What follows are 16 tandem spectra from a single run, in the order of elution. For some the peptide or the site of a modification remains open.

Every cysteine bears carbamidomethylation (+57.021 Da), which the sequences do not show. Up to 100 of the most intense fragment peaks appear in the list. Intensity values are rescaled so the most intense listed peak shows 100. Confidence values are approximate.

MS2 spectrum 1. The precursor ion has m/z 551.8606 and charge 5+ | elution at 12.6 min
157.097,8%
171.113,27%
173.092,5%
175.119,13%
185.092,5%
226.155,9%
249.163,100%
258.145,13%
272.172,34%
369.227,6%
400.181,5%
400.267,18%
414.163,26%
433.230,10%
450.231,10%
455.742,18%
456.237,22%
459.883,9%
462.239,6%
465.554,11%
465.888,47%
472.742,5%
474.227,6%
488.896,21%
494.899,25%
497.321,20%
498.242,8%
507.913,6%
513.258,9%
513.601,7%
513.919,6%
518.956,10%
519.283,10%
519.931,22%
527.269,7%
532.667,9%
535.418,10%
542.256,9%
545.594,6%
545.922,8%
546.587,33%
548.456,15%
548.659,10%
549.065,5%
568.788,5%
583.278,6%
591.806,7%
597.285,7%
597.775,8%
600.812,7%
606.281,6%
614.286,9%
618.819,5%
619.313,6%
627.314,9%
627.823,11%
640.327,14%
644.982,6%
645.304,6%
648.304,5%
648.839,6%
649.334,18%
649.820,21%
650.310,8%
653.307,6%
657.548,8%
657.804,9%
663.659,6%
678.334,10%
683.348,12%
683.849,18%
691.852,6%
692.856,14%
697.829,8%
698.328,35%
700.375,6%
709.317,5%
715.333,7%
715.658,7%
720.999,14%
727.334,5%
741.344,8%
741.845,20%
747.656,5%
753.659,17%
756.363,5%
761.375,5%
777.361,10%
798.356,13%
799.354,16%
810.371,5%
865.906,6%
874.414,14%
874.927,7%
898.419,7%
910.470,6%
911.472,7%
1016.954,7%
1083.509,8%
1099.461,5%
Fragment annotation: {"175.119": "y1", "272.172": "y2", "400.267": "y3", "497.321": "y4", "249.163": "y4^2+", "910.470": "y9", "455.742": "y9^2+", "568.788": "y11^2+", "614.286": "b12^2+", "678.334": "b13^2+", "753.659": "b22^3+", "761.375": "b15-98^2+", "874.414": "b17-98^2+", "548.456": "p-17^5+", "414.163": "internal-PGSGD", "548.659": "p-17^5+ 13C"}
Ranked matches: {"KGASREPGEEADKPS[+79.9663]PEPGSGDPKPR": 0.90}
Protein: Opioid growth factor receptor-like protein 1 (Ogfrl1, Q8VE52) | Residues whose order the peaks leave open: K1-D12, P14-S15, P16-E17, P18-D22

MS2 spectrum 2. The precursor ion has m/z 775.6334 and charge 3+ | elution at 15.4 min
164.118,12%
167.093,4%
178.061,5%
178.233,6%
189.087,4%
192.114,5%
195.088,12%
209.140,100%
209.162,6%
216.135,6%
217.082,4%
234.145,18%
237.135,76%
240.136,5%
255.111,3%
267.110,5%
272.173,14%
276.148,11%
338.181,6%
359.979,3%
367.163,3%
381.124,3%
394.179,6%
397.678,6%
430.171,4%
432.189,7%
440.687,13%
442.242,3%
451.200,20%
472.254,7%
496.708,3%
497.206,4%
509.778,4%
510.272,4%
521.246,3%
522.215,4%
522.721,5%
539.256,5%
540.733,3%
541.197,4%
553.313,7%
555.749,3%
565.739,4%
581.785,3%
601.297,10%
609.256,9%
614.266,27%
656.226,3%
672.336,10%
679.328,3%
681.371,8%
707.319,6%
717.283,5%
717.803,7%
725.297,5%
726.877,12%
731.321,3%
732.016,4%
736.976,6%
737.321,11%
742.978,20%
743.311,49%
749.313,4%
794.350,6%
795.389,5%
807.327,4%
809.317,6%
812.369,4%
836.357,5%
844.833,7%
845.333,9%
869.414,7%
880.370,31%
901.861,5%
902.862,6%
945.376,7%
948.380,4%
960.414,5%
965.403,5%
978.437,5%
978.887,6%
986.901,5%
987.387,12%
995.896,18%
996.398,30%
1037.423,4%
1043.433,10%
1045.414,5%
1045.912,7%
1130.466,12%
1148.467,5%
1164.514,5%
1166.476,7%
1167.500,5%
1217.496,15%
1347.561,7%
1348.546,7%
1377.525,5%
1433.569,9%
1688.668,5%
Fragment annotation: {"234.145": "y2", "394.179": "y3", "451.200": "y4", "614.266": "y5", "743.311": "y6", "880.370": "y7", "440.687": "y7^2+", "1043.433": "y8", "522.215": "y8^2+", "1130.466": "y9", "565.739": "y9^2+", "1217.496": "y10", "609.256": "y10^2+", "1433.569": "y12", "717.283": "y12^2+", "237.135": "b2", "338.181": "b3", "539.256": "b5", "216.135": "y2-18", "725.297": "y6-18", "809.317": "y14-98^2+", "1688.668": "y15-98", "844.833": "y15-98^2+", "901.861": "y16-98^2+", "945.376": "y17-98^2+", "995.896": "y18-98^2+", "1045.414": "y19-98^2+", "521.246": "b5-18", "679.328": "b7-98", "794.350": "b8-98", "397.678": "b8-98^2+", "1347.561": "b13-98", "807.327": "b15-98^2+", "209.140": "a2", "742.978": "p-98^3+", "189.087": "internal-TS", "217.082": "internal-SE", "267.110": "internal-HE", "381.124": "internal-YGC", "522.721": "y8^2+ 13C", "845.333": "y15-98^2+ 13C", "996.398": "y18-98^2+ 13C", "1045.912": "y19-98^2+ 13C"}
Ranked matches: {"HVTSNAS[+79.9663]DSESSYHEYGCSK": 0.98}
Protein: Disks large homolog 1 (Dlg1, E9Q9H0) | Residues whose order the peaks leave open: H1-V2, S4-N5, A6-D8, S9-E10, S19-K20

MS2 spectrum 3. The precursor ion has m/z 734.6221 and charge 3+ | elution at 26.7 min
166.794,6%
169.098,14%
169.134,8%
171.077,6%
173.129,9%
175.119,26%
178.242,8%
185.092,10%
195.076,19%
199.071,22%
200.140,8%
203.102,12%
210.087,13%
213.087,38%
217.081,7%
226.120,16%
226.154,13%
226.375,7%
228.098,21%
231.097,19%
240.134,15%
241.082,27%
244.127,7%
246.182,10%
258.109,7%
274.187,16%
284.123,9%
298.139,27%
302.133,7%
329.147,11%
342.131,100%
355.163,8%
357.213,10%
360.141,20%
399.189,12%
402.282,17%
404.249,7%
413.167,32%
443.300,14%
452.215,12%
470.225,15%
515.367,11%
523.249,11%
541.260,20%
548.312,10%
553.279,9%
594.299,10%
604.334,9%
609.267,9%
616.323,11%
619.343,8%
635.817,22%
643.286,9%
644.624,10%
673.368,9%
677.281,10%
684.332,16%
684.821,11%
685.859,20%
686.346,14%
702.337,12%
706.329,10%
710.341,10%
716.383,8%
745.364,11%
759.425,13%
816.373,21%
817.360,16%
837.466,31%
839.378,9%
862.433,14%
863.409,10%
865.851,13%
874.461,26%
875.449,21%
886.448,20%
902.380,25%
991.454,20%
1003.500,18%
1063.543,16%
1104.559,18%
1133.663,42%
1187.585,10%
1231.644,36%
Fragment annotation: {"175.119": "y1", "274.187": "y2", "402.282": "y3", "515.367": "y4", "874.461": "y7", "1003.500": "y8", "1104.559": "y9", "643.286": "y10^2+", "1187.585": "y10-98", "594.299": "y10-98^2+", "228.098": "b3-18"}
Ranked matches: {"GSTES[+79.9663]CNTT[+79.9663]TEDEDLKVR": 0.35, "GS[+79.9663]TESCNTT[+79.9663]TEDEDLKVR": 0.20, "GST[+79.9663]ESCNTT[+79.9663]TEDEDLKVR": 0.15, "GSTESCNT[+79.9663]T[+79.9663]TEDEDLKVR": 0.05}
These differ only in where the modification sits.

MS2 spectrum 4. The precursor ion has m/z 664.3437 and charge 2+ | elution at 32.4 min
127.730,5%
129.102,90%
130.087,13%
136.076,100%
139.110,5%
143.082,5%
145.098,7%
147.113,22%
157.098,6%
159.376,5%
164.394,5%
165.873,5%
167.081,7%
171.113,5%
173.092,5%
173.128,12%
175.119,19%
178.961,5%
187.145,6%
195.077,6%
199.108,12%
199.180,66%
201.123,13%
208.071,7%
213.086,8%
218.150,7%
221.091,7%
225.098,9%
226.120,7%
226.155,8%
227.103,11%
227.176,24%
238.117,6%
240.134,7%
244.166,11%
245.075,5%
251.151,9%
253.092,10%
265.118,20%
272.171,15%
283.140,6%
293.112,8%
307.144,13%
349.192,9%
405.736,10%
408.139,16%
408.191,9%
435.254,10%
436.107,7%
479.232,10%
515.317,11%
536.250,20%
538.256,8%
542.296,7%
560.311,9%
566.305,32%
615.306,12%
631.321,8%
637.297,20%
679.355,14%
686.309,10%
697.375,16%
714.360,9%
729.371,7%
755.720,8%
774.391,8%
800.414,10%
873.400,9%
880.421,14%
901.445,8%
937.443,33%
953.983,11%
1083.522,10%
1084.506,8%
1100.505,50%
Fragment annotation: {"147.113": "y1", "307.144": "y2", "408.191": "y3", "479.232": "y4", "536.250": "y5", "637.297": "y6", "880.421": "y9", "937.443": "y10", "1100.505": "y11", "227.176": "b2", "129.102": "y1-18", "130.087": "y1-17", "199.180": "a2", "136.076": "imm(Y)"}
Ranked matches: {"IIYGGSVTGATCK selected as M+1": 0.90}
Residues whose order the peaks leave open: G5-V7

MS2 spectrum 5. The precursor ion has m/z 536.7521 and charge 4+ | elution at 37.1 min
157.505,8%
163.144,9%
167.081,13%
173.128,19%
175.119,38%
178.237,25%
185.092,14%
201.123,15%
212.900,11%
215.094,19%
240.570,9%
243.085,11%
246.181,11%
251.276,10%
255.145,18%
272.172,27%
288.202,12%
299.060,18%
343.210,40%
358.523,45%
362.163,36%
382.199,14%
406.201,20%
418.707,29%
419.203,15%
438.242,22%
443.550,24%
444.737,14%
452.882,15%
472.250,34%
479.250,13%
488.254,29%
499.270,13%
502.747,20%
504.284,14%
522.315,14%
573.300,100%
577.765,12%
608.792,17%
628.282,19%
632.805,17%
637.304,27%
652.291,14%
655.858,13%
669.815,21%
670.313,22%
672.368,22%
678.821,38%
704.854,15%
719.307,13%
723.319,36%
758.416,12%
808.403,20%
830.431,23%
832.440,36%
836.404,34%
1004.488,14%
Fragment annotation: {"175.119": "y1", "272.172": "y2", "343.210": "y3", "472.250": "y4", "573.300": "y5", "672.368": "y6", "830.431": "y8", "652.291": "b6", "723.319": "b7", "362.163": "b7^2+", "836.404": "b8", "418.707": "b8^2+", "255.145": "y2-17", "1004.488": "b10-98", "502.747": "b10-98^2+", "608.792": "b12-98^2+", "637.304": "b13-98^2+", "808.403": "a8", "173.128": "internal-TV-28", "201.123": "internal-TV"}
Ranked matches: {"HRDGGEALVS[+79.9663]PDGTVTEAPR": 0.99}
Protein: Putative adenosylhomocysteinase 3 (Ahcyl2, Q68FL4) | Residues whose order the peaks leave open: H1-E6, V9-D12, G13-T14

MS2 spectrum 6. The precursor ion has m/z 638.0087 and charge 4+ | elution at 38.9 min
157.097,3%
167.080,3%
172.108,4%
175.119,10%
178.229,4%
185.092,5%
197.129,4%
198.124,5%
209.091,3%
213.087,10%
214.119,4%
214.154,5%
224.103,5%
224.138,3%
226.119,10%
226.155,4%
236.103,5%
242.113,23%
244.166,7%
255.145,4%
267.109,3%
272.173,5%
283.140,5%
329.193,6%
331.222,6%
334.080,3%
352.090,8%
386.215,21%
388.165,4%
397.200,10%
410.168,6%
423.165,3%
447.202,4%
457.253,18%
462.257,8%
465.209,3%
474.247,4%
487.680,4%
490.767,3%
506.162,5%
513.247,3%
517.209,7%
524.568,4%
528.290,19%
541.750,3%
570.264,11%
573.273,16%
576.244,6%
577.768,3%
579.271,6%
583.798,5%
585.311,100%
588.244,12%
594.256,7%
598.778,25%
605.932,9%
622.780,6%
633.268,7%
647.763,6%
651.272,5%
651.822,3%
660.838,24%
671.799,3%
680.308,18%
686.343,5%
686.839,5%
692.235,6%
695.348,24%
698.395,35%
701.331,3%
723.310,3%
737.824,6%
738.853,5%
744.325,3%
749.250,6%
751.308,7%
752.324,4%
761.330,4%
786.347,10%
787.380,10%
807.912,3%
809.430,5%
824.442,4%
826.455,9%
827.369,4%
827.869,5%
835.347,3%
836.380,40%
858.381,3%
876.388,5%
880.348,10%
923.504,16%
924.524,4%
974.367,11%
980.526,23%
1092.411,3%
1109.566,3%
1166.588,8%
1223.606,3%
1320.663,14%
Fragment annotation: {"175.119": "y1", "331.222": "y2", "397.200": "y6^2+", "647.763": "y11^2+", "835.347": "y14^2+", "388.165": "b3", "517.209": "b4", "588.244": "b5", "751.308": "b6", "880.348": "b7", "1092.411": "b9", "513.247": "y8-98^2+", "541.750": "y9-98^2+", "570.264": "y10-98^2+", "598.778": "y11-98^2+", "680.308": "y12-98^2+", "737.824": "y13-98^2+", "786.347": "y14-98^2+", "723.310": "a6"}
Ranked matches: {"SYHEAYEPDYGGGYS[+79.9663]PSYDRR": 0.98}
Protein: Tight junction protein 2 (Tjp2, Q9Z0U1) | Residues whose order the peaks leave open: S1-H3, P8-D9, G11-S15, P16-D19

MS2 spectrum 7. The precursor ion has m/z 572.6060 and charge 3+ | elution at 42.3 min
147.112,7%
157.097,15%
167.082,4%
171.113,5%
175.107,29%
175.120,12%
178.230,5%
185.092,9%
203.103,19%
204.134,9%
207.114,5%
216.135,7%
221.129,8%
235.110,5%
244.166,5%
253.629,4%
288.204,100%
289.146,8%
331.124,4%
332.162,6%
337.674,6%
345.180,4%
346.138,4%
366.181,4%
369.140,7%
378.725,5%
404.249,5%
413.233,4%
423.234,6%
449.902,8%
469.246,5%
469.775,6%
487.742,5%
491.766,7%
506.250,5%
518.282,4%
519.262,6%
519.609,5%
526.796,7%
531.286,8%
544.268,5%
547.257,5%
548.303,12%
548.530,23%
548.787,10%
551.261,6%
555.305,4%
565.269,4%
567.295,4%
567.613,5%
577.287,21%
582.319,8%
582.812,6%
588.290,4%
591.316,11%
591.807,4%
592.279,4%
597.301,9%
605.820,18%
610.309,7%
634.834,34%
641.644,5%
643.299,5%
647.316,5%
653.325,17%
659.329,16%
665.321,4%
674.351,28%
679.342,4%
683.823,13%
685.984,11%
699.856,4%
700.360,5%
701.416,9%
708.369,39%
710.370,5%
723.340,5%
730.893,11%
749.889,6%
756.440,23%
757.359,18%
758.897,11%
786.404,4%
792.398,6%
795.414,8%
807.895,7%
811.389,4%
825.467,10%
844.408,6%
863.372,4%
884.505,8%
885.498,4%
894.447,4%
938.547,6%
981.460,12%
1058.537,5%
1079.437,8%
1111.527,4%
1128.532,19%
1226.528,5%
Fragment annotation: {"175.120": "y1", "288.204": "y2", "531.286": "y4", "756.440": "y6", "378.725": "y6^2+", "683.823": "y11^2+", "757.359": "y12^2+", "203.103": "b2", "825.467": "y7-98", "413.233": "y7-98^2+", "938.547": "y8-98", "469.775": "y8-98^2+", "526.796": "y9-98^2+", "591.316": "y10-98^2+", "634.834": "y11-98^2+", "708.369": "y12-98^2+", "758.897": "y13-98^2+", "185.092": "b2-18", "332.162": "b3-18", "175.107": "a2", "207.114": "internal-FS-28", "235.110": "internal-FS", "331.124": "internal-SEN"}
Ranked matches: {"TTFSENLS[+79.9663]PKQDIR": 0.99}
Protein: Bridge-like lipid transfer protein family member 1 (Bltp1, A2AAE1) | Residues whose order the peaks leave open: S4-S8, P9-K10, Q11-D12

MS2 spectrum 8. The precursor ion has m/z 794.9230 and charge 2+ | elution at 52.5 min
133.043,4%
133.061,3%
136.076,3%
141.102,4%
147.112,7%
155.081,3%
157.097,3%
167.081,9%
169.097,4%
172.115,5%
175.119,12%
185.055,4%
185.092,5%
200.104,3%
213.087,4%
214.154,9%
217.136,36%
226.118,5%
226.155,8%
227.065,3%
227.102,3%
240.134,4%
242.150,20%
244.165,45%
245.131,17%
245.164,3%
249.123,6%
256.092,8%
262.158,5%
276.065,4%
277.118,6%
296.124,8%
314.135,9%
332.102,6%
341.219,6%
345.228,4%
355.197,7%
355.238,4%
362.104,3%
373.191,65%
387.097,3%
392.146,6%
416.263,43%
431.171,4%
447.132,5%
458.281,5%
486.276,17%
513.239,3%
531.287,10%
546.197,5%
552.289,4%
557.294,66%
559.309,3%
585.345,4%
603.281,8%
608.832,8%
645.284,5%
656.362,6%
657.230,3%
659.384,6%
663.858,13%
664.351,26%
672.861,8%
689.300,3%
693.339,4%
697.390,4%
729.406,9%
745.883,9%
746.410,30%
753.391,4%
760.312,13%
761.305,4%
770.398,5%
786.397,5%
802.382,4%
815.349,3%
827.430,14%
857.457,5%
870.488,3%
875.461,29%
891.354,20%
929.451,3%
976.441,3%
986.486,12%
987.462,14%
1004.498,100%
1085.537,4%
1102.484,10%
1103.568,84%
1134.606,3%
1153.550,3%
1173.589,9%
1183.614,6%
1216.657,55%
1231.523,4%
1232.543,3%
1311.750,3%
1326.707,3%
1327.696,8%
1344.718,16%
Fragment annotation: {"175.119": "y1", "345.228": "y3", "416.263": "y4", "531.287": "y5", "659.384": "y6", "746.410": "y7", "875.461": "y8", "1004.498": "y9", "1103.568": "y10", "552.289": "y10^2+", "1216.657": "y11", "608.832": "y11^2+", "1344.718": "y12", "672.861": "y12^2+", "729.406": "y13^2+", "245.131": "b2", "373.191": "b3", "486.276": "b4", "585.345": "b5", "1173.589": "b10", "857.457": "y8-18", "986.486": "y9-18", "987.462": "y9-17", "1326.707": "y12-18", "1327.696": "y12-17", "663.858": "y12-18^2+", "664.351": "y12-17^2+", "217.136": "a2", "458.281": "a4", "214.154": "internal-LQ-28", "242.150": "internal-LQ", "341.219": "internal-QLV"}
Ranked matches: {"MLQLVEESKDAGIR": 0.99}
Protein: Synaptosomal-associated protein 25 (Snap25, P60879) | Residues whose order the peaks leave open: G12-I13
Looks chimeric with: DSAQKDDMIFEDCGNVPSEPK, 3+, precursor 794.68. Ions: y1 147.112, y2 244.165, y5 557.294, b6 645.284, y6 656.362, b7 760.312, y8 827.430, b8 891.354, y10 1102.484, y11 1231.523

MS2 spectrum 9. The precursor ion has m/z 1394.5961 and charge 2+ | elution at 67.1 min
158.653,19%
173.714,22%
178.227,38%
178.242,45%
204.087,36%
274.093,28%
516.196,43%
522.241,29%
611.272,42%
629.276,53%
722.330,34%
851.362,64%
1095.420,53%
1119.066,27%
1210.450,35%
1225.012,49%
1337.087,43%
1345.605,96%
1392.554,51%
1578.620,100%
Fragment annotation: {"522.241": "y4", "851.362": "y7", "1095.420": "y9", "1210.450": "y10", "1392.554": "y12-98", "1578.620": "y14-98", "1225.012": "y22-98^2+", "1345.605": "p-98^2+", "516.196": "internal-PSESD", "629.276": "internal-PSESDL"}
Ranked matches: {"KLPSESDLLEGEVT[+79.9663]DEDEEAEMSR": 0.90}
Protein: Inactive phospholipase C-like protein 1 (Plcl1, Q3USB7) | Residues whose order the peaks leave open: K1-T14, E16-D17, E18-A20, E21-R24

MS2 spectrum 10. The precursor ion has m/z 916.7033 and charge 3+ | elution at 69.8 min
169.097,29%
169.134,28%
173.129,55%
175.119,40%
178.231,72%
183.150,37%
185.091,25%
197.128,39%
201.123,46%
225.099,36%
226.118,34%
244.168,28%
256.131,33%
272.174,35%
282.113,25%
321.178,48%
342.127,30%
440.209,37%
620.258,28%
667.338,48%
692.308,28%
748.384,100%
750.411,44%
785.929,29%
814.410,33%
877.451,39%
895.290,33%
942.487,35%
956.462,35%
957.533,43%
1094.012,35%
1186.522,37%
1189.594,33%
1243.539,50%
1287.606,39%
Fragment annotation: {"321.178": "y3", "956.462": "y8", "201.123": "b2", "667.338": "b6", "814.410": "b7", "1186.522": "b10", "895.290": "y14-17^2+", "173.129": "a2"}
Ranked matches: {"SLLSHEFQDET[+79.9663]DT[+79.9663]EEETLYSSK": 0.30, "SLLSHEFQDETDT[+79.9663]EEET[+79.9663]LYSSK": 0.30, "SLLSHEFQDETDTEEET[+79.9663]LY[+79.9663]SSK": 0.15}
These differ only in where the modification sits.

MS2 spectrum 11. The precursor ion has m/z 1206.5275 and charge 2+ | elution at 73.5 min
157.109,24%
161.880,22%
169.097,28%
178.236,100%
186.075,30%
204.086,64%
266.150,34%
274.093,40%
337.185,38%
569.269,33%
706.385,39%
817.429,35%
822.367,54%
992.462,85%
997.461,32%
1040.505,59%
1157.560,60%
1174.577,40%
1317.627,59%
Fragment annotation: {"822.367": "y7", "992.462": "y9", "1317.627": "y12", "169.097": "b2", "337.185": "b4-18", "1157.560": "p-98^2+"}
Ranked matches: {"APVSVACGGES[+79.9663]PLDGICLSEADK": 0.40, "APVS[+79.9663]VACGGESPLDGICLSEADK": 0.20}
These differ only in where the modification sits.

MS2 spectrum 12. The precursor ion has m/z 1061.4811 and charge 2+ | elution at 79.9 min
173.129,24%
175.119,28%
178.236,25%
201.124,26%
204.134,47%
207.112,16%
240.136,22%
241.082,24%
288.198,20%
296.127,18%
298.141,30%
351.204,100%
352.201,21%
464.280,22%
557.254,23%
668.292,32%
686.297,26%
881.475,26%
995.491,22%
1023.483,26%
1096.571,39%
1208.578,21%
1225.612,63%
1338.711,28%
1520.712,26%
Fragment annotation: {"204.134": "y2", "351.204": "y3", "464.280": "y4", "881.475": "y9", "1096.571": "y11", "1225.612": "y12", "1338.711": "y13", "1208.578": "y12-17", "557.254": "b6-98", "686.297": "b7-98"}
Ranked matches: {"ATLS[+79.9663]DSEIETNSATSAIFGK": 0.40, "ATLSDS[+79.9663]EIETNSATSAIFGK": 0.35, "AT[+79.9663]LSDSEIETNSATSAIFGK": 0.15}
These differ only in where the modification sits.
Protein: MAP kinase-activating death domain protein (Madd, Q80U28)

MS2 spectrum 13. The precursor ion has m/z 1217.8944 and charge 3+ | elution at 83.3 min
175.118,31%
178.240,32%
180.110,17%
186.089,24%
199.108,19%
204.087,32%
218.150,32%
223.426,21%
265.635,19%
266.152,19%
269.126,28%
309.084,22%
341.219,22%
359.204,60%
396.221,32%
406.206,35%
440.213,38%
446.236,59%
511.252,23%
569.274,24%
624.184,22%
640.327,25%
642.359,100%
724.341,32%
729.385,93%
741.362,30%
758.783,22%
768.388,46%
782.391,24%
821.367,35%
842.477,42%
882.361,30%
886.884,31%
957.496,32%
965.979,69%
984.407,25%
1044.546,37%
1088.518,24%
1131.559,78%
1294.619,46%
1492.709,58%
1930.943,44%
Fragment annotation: {"175.118": "y1", "359.204": "y3", "446.236": "y4", "642.359": "y6", "729.385": "y7", "842.477": "y8", "957.496": "y9", "1044.546": "y10", "1131.559": "y11", "1294.619": "y12", "1492.709": "y14", "821.367": "y15-18^2+", "199.108": "internal-PT", "396.221": "internal-APVQ", "440.213": "internal-PVQD", "640.327": "internal-PVQDSL"}
Ranked matches: {"SS[+79.9663]PGLYTAPVQDSLQPTAVS[+79.9663]PTYSSDISPVSPSR": 0.20, "SSPGLYT[+79.9663]APVQDSLQPTAVS[+79.9663]PTYSSDISPVSPSR": 0.15, "SS[+79.9663]PGLYT[+79.9663]APVQDSLQPTAVSPTYSSDISPVSPSR": 0.10, "S[+79.9663]S[+79.9663]PGLYTAPVQDSLQPTAVSPTYSSDISPVSPSR": 0.10}
These differ only in where the modification sits.

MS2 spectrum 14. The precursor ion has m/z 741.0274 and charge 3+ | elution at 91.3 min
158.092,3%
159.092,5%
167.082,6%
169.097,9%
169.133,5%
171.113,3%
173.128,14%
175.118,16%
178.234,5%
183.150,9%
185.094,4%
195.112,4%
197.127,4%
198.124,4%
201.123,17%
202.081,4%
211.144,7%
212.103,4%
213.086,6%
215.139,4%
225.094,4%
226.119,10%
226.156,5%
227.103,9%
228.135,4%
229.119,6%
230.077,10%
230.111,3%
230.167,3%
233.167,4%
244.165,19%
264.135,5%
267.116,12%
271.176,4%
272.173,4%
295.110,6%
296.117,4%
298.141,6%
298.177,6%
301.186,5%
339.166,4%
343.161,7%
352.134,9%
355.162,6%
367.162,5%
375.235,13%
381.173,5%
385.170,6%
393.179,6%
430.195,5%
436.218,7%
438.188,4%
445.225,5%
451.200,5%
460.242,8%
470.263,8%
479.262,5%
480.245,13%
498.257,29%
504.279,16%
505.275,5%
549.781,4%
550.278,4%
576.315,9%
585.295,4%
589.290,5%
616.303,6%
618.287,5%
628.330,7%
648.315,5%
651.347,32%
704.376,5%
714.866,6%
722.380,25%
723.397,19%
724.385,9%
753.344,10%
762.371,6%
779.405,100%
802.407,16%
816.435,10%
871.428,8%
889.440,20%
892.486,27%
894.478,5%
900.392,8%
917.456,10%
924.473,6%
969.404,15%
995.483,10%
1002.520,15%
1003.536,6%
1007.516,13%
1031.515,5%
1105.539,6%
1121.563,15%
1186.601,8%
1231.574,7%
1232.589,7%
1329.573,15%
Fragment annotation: {"175.118": "y1", "375.235": "y3", "504.279": "y4", "651.347": "y5", "722.380": "y6", "779.405": "y7", "892.486": "y8", "1007.516": "y9", "1121.563": "y10", "900.392": "b8", "1329.573": "b12", "158.092": "y1-17", "271.176": "y2-17", "704.376": "y6-18", "762.371": "y7-17", "264.135": "b3-18", "479.262": "b5-98", "576.315": "b6-98", "753.344": "b7-18", "802.407": "b8-98", "889.440": "b9-98", "969.404": "b9-18", "445.225": "b9-98^2+", "1002.520": "b10-98", "616.303": "b12-98^2+", "171.113": "internal-GL", "173.128": "internal-SL-28", "195.112": "internal-PP", "201.123": "internal-SL", "202.081": "internal-ND-28", "227.103": "internal-PE", "228.135": "internal-LN", "229.119": "internal-DL", "230.077": "internal-ND", "343.161": "internal-LND", "430.195": "internal-SLND"}
Ranked matches: {"[-17.0265]-QGLKS[+79.9663]PPESLNDLGAFESLR": 0.98}
Protein: Syndetin (Vps50, Q8CI71) | Residues whose order the peaks leave open: Q1-E8, S9-L10, S18-L19

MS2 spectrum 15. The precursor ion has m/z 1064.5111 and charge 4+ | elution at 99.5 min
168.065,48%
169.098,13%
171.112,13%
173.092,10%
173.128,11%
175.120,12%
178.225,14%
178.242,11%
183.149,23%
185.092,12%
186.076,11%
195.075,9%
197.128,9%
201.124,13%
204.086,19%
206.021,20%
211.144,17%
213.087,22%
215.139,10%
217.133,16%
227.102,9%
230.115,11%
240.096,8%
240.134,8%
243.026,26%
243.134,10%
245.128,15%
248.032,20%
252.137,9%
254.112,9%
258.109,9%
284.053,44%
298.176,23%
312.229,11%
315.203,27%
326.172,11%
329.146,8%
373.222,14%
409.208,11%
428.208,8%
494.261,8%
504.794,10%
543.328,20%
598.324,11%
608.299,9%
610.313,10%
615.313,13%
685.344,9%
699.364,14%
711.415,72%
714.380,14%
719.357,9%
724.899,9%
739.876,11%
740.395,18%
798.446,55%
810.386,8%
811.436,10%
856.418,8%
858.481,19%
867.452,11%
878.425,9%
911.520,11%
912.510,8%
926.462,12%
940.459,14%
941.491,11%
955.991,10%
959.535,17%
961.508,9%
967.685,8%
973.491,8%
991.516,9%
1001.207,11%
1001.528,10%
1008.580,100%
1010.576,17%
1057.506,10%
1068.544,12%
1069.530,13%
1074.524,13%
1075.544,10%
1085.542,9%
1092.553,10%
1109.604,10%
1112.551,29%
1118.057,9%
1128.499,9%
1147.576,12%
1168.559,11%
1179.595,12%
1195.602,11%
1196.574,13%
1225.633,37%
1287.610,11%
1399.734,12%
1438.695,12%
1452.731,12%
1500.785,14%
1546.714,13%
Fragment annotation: {"175.120": "y1", "543.328": "y5", "711.415": "y7", "798.446": "y8", "911.520": "y9", "1008.580": "y10", "504.794": "y10^2+", "1438.695": "y27^2+", "245.128": "b2", "740.395": "b7", "811.436": "b8", "1068.544": "b10", "217.133": "a2", "240.134": "internal-PAA", "298.176": "internal-PLS", "329.146": "internal-AEQ", "494.261": "internal-PPGLE"}
Ranked matches: {"FPPGLEVAEQS[+79.9663]SGELGPGNEPAAHSLWDLT[+79.9663]PLSPAPLASR": 0.20, "FPPGLEVAEQSS[+79.9663]GELGPGNEPAAHSLWDLT[+79.9663]PLSPAPLASR": 0.15, "FPPGLEVAEQS[+79.9663]SGELGPGNEPAAHS[+79.9663]LWDLTPLSPAPLASR": 0.15, "FPPGLEVAEQSS[+79.9663]GELGPGNEPAAHS[+79.9663]LWDLTPLSPAPLASR": 0.15}
These differ only in where the modification sits.

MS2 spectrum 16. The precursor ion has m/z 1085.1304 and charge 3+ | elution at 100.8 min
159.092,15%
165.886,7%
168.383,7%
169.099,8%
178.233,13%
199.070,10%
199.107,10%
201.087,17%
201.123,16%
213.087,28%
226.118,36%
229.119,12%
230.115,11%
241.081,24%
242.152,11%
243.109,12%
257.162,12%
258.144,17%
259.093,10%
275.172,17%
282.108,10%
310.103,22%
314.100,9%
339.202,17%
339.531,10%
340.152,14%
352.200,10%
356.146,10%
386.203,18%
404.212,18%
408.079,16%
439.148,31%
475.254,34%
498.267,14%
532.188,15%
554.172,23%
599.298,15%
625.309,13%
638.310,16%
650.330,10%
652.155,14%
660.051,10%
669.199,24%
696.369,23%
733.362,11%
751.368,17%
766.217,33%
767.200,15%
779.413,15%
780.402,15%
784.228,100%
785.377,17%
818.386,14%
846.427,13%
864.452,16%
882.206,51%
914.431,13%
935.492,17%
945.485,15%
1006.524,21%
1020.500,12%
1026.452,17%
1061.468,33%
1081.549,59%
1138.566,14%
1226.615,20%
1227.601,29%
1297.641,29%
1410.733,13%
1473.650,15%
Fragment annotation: {"275.172": "y2", "404.212": "y3", "475.254": "y4", "638.310": "y5", "785.377": "y6", "914.431": "y7", "1226.615": "y10", "1297.641": "y11", "1410.733": "y12", "257.162": "y2-18", "258.144": "y2-17", "386.203": "y3-18", "241.081": "b2-98", "408.079": "b3-98", "652.155": "b5-98", "882.206": "b7-98", "339.202": "internal-IPQ", "352.200": "internal-HTL", "650.330": "internal-PQLSSH"}
Ranked matches: {"[+42.0106]-S[+79.9663]ES[+79.9663]EDDDIPQLSSHTLAALQEFYAEQK": 0.85}
Protein: EEF1A lysine methyltransferase 1 (Eef1akmt1, Q9CY45) | Residues whose order the peaks leave open: S1-T15, A18-Q20, Q26-K27

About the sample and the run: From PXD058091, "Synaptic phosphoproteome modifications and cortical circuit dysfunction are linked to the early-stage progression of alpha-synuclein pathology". Sample from Mus musculus. The sample: strain: C57; material: sensorimotor cortex homogenate; treatment: monomeric alpha-synuclein (control); time: 3 months post-injection; extract: phosphopeptide enrichment (PolyMAC). Enzyme: trypsin. Instrument: Orbitrap Fusion Lumos; fragmentation: HCD.